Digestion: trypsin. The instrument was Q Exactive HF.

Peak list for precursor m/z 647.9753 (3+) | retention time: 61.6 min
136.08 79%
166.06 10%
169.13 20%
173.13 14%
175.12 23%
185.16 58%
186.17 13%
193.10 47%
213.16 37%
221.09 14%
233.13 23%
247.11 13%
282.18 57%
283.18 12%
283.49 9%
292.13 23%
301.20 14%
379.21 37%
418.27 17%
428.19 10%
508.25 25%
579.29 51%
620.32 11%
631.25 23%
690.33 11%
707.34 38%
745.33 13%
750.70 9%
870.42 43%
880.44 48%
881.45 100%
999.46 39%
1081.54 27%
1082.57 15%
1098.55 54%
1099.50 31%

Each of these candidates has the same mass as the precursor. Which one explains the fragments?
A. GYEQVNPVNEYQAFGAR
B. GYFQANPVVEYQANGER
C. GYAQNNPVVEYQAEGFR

GYAQNNPVVEYQAEGFR, labeled C.

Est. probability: 0.99
Ions assigned:
- Y immonium, 136.08
- y5, 579.29
- a2, 193.10
- y7, 870.42
- y8, 999.46
- y6, 707.34
- y3, 379.21
- y4, 508.25
- b6-NH3, 631.25
- y1, 175.12
- b3, 292.13
- b2, 221.09
- b7, 745.33
- AQNN internal, 428.19